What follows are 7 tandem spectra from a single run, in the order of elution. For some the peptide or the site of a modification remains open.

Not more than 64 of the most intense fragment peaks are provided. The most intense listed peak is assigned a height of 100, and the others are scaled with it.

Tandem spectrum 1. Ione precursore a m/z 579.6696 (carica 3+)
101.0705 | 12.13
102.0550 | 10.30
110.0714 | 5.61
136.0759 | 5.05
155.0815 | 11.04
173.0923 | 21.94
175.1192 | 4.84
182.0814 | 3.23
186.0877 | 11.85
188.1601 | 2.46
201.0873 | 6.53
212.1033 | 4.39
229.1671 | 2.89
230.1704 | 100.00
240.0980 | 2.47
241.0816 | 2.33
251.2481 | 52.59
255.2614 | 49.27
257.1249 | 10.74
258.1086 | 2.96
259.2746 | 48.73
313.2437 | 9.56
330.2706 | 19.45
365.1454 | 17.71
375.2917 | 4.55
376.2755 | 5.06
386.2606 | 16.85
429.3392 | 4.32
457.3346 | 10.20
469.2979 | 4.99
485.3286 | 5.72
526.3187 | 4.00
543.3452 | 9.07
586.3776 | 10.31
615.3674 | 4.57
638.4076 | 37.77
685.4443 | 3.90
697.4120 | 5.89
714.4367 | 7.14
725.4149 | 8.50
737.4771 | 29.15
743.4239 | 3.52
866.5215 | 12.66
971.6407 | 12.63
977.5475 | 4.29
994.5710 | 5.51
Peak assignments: y1 = 182.0814 | y3 = 638.4076 | y4 = 737.4771 | y5 = 866.5215 | y6 = 994.5710 | b2 = 201.0873 | b3 = 258.1086 | b5 = 743.4239 | y6-NH3 = 977.5475 | b3-H2O = 240.0980 | b5-H2O = 725.4149 | a1 = 102.0550 | a2 = 173.0923 | AGQ internal = 257.1249 | GQK(+229.16) internal = 543.3452 | EVK(+229.16) internal = 586.3776 | K(+229.16)QE internal = 615.3674 | EVK(+229.16)V internal = 685.4443 | K(+229.16)QEV internal = 714.4367 | immonium Q = 101.0705 | immonium Y = 136.0759 | cleaved tag = 230.1704
Proposed peptide: EAGQK(+229.16)QEVK(+229.16)VY
P(correct): 99%
Next best: none
Modified residues: a TMT 6/10/11-plex tag on K5 and a TMT 6/10/11-plex tag on K9
Precursor mass error: -0.3 ppm
Intensity explained: 50%
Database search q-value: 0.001
Neutral mass: 1735.987 Da

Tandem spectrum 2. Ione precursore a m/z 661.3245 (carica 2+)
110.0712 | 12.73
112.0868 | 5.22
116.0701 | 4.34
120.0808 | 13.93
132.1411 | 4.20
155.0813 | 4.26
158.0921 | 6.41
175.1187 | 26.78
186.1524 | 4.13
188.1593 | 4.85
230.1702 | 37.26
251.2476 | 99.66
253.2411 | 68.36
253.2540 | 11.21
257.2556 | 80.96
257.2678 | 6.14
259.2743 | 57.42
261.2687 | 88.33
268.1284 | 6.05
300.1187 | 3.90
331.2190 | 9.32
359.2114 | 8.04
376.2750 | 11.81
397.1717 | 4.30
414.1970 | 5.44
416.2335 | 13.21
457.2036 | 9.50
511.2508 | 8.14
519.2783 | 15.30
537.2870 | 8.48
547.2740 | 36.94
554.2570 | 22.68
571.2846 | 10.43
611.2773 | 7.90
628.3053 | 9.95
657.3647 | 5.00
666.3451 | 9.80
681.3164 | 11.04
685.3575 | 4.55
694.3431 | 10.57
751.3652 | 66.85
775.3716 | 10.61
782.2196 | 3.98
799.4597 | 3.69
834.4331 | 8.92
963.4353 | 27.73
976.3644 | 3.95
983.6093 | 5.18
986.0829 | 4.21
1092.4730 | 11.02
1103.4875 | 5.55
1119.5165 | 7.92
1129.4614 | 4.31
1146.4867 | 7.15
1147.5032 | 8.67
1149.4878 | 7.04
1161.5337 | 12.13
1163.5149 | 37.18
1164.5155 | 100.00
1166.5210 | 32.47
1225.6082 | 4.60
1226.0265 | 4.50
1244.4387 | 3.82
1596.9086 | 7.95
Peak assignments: y1 = 175.1187 | y5 = 571.2846 | y6 = 628.3053 | y7 = 775.3716 | y9 = 963.4353 | b1 = 359.2114 | b2 = 416.2335 | b3 = 547.2740 | b4 = 694.3431 | b5 = 751.3652 | y1-NH3 = 158.0921 | y4-NH3 = 457.2036 | y5-NH3 = 554.2570 | y6-NH3 = 611.2773 | a1 = 331.2190 | a3 = 519.2783 | a4 = 666.3451 | GPP(+15.99) internal = 268.1284 | P(+15.99)GE internal = 300.1187 | PP(+15.99)GE internal = 397.1717 | immonium R-NH3 = 112.0868 | immonium F = 120.0808 | cleaved tag = 230.1702
Proposed peptide: (+229.16)-EGMFGPP(+15.99)GER
P(correct): 70%
Next best: none
Neutral mass: 1320.634 Da

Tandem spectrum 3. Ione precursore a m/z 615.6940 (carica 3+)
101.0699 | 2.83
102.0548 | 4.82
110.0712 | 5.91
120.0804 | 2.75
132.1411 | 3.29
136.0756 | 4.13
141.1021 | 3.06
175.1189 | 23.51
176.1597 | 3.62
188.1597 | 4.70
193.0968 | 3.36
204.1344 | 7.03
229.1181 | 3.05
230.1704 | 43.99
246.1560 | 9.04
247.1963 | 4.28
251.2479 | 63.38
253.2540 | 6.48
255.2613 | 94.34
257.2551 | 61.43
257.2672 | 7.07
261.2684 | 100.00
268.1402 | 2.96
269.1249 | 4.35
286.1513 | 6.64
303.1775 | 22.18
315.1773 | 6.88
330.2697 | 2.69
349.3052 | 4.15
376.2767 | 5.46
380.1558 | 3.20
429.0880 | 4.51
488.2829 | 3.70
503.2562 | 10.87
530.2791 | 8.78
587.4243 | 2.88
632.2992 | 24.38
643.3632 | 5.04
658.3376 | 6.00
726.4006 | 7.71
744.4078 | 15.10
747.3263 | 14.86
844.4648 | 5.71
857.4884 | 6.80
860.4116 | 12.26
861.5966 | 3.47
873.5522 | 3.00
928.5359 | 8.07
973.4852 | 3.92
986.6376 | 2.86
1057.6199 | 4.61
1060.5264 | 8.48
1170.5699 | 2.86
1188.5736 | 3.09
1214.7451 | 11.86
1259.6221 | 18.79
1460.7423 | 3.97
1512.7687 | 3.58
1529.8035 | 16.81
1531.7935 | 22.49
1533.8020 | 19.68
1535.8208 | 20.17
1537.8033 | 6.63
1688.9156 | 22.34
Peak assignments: y1 = 175.1189 | y2 = 246.1560 | y4 = 488.2829 | b4 = 658.3376 | immonium Q = 101.0699 | immonium E = 102.0548 | cleaved tag = 230.1704
Proposed peptide: (+229.16)-QNADK(+229.16)IVELEAR as its M+1 isotope
P(correct): 55%
Next best: none
Neutral mass: 1844.060 Da (M+1 peak)

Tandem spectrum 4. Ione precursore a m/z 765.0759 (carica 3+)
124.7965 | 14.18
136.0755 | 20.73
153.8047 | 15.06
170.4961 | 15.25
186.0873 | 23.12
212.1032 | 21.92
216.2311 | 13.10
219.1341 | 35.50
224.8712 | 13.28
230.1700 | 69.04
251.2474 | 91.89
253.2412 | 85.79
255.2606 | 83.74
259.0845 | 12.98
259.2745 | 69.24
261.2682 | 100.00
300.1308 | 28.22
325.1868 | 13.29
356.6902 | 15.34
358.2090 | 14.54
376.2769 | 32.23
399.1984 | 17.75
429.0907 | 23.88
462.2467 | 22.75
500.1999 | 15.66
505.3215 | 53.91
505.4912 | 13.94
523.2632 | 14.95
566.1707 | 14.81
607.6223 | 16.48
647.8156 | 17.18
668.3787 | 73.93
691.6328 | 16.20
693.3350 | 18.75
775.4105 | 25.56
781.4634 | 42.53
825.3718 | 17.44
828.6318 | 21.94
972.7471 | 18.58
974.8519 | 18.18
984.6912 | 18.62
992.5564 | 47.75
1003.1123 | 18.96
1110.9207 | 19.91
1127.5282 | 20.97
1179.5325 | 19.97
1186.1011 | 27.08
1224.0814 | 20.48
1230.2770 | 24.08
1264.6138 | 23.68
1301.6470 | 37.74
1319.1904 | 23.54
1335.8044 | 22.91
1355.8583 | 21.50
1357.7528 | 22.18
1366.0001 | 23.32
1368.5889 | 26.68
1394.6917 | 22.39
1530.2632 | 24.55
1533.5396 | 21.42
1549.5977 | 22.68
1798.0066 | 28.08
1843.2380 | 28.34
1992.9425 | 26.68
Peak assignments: y1 = 376.2769 | y2 = 505.3215 | y3 = 668.3787 | y4 = 781.4634 | y6 = 992.5564 | b2 = 186.0873 | b3 = 300.1308 | b4 = 399.1984 | b12 = 1301.6470 | PNL internal = 325.1868 | PIHN internal = 462.2467 | immonium Y = 136.0755 | cleaved tag = 230.1700
Proposed peptide: ANNVPIHNLEAQPNLYEK(+229.16)
P(correct): 90%
Next best: none
Modified residues: a TMT 6/10/11-plex tag on K18
Precursor mass error: -0.3 ppm
Intensity explained: 26%
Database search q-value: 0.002
Neutral mass: 2292.206 Da

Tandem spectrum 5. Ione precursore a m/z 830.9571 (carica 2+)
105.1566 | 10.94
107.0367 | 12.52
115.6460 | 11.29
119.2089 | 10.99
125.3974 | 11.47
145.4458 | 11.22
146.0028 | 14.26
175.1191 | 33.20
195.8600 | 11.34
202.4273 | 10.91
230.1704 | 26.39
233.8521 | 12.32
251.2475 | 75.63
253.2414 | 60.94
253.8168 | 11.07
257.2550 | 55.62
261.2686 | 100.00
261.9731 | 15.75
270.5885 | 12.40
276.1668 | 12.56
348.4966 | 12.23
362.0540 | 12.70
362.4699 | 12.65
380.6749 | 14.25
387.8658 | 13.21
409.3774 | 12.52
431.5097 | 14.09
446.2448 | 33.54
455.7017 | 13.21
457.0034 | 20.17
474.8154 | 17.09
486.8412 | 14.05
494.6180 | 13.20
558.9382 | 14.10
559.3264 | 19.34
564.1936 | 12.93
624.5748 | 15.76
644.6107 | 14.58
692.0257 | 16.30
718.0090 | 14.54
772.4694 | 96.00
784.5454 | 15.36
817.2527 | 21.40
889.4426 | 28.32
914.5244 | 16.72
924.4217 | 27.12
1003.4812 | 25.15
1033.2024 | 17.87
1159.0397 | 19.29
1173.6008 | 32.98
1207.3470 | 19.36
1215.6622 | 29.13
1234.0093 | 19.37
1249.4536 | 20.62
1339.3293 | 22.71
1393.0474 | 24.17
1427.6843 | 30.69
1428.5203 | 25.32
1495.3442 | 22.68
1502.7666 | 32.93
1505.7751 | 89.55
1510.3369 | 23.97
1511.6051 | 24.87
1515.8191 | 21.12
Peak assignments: y1 = 175.1191 | y2 = 276.1668 | y7 = 772.4694 | y11 = 1215.6622 | b2 = 446.2448 | b3 = 559.3264 | b6 = 889.4426 | b7 = 1003.4812 | b9 = 1173.6008 | cleaved tag = 230.1704
Proposed peptide: (+229.16)-TDISQN(+0.98)NIGIVTR
P(correct): 99%
Next best: none
Modified residues: a TMT 6/10/11-plex tag on the N-terminus and deamidation on N6
Precursor mass error: +0.1 ppm
Intensity explained: 22%
Neutral mass: 1659.900 Da

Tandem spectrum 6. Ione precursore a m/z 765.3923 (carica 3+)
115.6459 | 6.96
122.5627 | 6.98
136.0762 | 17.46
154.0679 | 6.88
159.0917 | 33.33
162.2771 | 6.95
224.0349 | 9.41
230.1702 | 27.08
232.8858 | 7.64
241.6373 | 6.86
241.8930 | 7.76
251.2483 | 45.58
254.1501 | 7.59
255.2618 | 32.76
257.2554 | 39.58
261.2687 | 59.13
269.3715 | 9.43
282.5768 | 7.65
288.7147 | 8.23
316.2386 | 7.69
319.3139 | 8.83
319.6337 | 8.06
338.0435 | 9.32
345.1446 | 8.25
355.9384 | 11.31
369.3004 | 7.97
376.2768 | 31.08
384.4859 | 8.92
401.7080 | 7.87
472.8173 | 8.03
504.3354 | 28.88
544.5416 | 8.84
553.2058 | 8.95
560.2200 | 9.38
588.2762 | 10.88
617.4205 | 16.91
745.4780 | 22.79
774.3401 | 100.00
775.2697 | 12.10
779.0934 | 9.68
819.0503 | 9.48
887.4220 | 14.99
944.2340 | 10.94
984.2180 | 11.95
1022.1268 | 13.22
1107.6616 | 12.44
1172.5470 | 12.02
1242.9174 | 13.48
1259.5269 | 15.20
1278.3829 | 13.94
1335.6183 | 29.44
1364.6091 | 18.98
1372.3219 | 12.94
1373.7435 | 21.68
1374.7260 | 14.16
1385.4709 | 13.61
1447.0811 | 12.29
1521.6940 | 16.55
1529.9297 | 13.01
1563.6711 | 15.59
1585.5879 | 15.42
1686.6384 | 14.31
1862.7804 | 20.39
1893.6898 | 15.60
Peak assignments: y1 = 376.2768 | y2 = 504.3354 | y3 = 617.4205 | y4 = 745.4780 | b5 = 588.2762 | b7 = 774.3401 | b8 = 887.4220 | immonium Y = 136.0762 | immonium W = 159.0917 | cleaved tag = 230.1702
Proposed peptide: RSETNADLPSEYWQIQK(+229.16)
P(correct): 90%
Next best: none
Modified residues: a TMT 6/10/11-plex tag on K17
Precursor mass error: +0.4 ppm
Intensity explained: 29%
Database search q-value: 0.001
Neutral mass: 2293.155 Da

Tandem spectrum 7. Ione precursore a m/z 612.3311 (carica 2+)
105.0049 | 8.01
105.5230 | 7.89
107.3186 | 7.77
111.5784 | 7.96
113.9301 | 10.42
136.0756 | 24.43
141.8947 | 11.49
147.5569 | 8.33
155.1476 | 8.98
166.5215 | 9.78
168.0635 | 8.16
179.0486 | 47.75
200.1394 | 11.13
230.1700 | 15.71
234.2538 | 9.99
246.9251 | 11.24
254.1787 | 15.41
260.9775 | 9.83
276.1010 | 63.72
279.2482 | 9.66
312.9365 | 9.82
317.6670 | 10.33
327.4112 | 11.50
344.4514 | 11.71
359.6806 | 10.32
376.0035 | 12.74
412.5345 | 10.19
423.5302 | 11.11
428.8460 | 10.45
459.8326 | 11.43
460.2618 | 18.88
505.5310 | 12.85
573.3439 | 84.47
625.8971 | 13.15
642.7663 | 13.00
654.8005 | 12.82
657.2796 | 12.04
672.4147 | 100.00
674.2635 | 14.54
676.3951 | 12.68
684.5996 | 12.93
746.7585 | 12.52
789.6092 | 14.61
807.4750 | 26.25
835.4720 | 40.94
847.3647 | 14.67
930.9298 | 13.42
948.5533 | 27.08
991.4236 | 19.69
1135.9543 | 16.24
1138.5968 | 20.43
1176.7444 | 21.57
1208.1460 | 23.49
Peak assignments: y1 = 179.0486 | y2 = 276.1010 | b2 = 460.2618 | b3 = 573.3439 | b4 = 672.4147 | b5 = 835.4720 | b6 = 948.5533 | a5 = 807.4750 | immonium Y = 136.0756 | cleaved tag = 230.1700
Proposed peptide: (+229.16)-ETLVYIPC(+57.02)
P(correct): 98%
Next best: none
Modified residues: a TMT 6/10/11-plex tag on the N-terminus and carbamidomethylation on C8
Precursor mass error: +0.5 ppm
Intensity explained: 46%
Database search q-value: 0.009
Neutral mass: 1222.648 Da

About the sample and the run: Species sampled: Mytilus galloprovincialis. Sample details: run type: fraction series; material: gills; mixed conditions: control, solvent control (acetone) and TDCPP 10 µg/L at 7 and 28 days; extract: high pH reversed-phase peptide fraction; fraction: fraction 3. The protein sample was treated with trypsin for digestion. The instrument in this experiment was LTQ Orbitrap Elite.